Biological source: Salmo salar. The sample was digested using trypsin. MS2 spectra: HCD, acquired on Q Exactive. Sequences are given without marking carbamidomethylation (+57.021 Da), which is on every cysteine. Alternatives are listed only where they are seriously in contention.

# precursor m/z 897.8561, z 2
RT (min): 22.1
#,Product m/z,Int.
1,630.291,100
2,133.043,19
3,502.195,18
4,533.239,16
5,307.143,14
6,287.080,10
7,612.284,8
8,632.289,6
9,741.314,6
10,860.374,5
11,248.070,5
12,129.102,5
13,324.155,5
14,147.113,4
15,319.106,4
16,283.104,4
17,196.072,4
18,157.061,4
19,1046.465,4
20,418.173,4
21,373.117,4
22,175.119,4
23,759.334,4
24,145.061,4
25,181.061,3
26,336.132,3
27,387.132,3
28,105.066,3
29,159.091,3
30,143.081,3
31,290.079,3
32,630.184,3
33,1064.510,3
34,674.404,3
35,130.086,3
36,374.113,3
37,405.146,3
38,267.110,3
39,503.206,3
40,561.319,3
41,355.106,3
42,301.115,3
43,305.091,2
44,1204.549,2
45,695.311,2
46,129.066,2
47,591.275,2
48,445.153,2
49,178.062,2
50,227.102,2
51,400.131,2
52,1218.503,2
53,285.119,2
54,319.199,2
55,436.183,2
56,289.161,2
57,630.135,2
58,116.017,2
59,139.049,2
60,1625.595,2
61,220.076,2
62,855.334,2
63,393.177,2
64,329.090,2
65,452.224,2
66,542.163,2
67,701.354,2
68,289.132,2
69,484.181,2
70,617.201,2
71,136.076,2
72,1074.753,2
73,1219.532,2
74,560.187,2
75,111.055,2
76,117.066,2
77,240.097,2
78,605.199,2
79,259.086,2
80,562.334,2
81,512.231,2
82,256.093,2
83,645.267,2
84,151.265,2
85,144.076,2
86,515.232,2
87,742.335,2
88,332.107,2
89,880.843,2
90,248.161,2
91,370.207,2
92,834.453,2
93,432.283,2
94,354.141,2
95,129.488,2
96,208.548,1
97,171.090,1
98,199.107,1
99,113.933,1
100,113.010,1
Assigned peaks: 147.11 = y1, 307.14 = y2, 436.18 = y3, 533.24 = y4, 630.29 = y5, 759.33 = y6, 860.37 = y7, 1046.47 = y8, 1218.50 = y10, 145.06 = b2, 305.09 = b3, 129.10 = y1-H2O, 130.09 = y1-NH3, 289.13 = y2-H2O, 418.17 = y3-H2O, 515.23 = y4-H2O, 612.28 = y5-H2O, 287.08 = b3-H2O, 374.11 = b4-H2O, 445.15 = b5-H2O, 617.20 = b7-NH3, 117.07 = a2, 199.11 = internal EP-CO, 220.08 = internal SC-CO, 227.10 = internal EP, 248.07 = internal SC, 290.08 = internal EC, 319.11 = internal CSA, 324.16 = internal EPP, 387.13 = internal PEC, 133.04 = C(cam) immonium, 159.09 = W immonium
Leading candidate: GSCSANGDWTEPPECK - 0.99
Modified residues: only the fixed ones
Chemical formula: C72H107N21O29S2
Monoisotopic mass: 1793.6985 Da
Precursor mass error: -0.5 ppm
Explained intensity: 59%
Bond coverage: 11 of 15
Protein match: Beta-2-glycoprotein 1 (LOC106564885, A0A1S3L7B6)
Protein positions: 188-203
Precursor neutral mass: 1793.698 Da
Residues whose order the peaks leave open: G1-S2, S4-N6, G7-D8